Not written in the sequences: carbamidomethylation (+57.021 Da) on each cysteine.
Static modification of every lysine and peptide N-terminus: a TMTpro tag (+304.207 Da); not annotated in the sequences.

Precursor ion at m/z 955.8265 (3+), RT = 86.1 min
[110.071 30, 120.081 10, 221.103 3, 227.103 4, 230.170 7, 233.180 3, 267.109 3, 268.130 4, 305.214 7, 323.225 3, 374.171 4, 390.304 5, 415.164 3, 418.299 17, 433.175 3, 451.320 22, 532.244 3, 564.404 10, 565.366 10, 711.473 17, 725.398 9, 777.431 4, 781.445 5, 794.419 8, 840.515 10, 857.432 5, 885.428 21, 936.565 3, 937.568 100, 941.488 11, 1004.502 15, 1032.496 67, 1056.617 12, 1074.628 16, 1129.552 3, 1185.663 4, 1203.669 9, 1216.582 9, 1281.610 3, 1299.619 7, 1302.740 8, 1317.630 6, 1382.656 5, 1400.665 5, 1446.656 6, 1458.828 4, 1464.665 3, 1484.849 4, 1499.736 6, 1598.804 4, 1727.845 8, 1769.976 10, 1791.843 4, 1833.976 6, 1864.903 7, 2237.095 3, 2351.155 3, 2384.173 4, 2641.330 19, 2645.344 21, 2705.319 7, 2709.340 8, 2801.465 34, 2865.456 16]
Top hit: LFCCFPSTM[+15.9949]VVEHPEFLK
Probability correct: 99%
Modifications: oxidation on M9 | Chemical formula: C119[13C]14H203N25[15N]4O34S3 | Monoisotopic mass: 2864.4560 Da | Precursor mass error: +0.6 ppm | Intensity explained: 77% | Bonds covered: 17 of 17 | Source protein: Gelsolin (Gsn, A0A8I5ZZX4) | Residues: 4-21 | Species: Rattus norvegicus | Measured neutral mass: 2864.458 Da | Residues the ladder does not order: none
Fragment annotation: immonium H = 110.07 | immonium F = 120.08 | internal PE = 227.10 | internal EH = 267.11 | tag ion = 305.21 | internal PEF = 374.17 | a_1 = 390.30 | b_1 = 418.30 | internal PSTM[+15.9949] = 433.18 | y_1 = 451.32 | internal PSTM[+15.9949]V = 532.24 | y_2 = 564.40 | b_2 = 565.37 | y_3 = 711.47 | b_3 = 725.40 | y_4 = 840.52 | a_4 = 857.43 | b_4 = 885.43 | y_5 = 937.57 | a_5 = 1004.50 | b_5 = 1032.50 | y_6-H2O = 1056.62 | y_6 = 1074.63 | b_6 = 1129.55 | y_7-H2O = 1185.66 | y_7 = 1203.67 | b_7 = 1216.58 | b_8-H2O = 1299.62 | y_8 = 1302.74 | b_8 = 1317.63 | b_9-CH4SO = 1400.67 | b_9-H2O = 1446.66 | b_9 = 1464.67 | y_10-CH4SO = 1484.85 | b_10-CH4SO = 1499.74 | b_11-CH4SO = 1598.80 | b_12-CH4SO = 1727.85 | y_13-CH4SO = 1769.98 | b_12 = 1791.84 | y_13 = 1833.98 | b_13-CH4SO = 1864.90 | y_16-CH4SO = 2237.10 | b_17-CH4SO = 2351.16 | y_17-CH4SO = 2384.17 | prec = 2865.46

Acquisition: The analysed material came from Rattus norvegicus. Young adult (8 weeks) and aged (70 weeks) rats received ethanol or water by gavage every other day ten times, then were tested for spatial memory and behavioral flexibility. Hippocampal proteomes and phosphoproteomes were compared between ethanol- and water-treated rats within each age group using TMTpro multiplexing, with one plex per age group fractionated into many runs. Experimental condition: material: hippocampus; time: aged (70 weeks old at start); tmt mix: ethanol gavage and water gavage rats; fraction: 13. Digestion: trypsin. The instrument in this experiment was Q Exactive HF.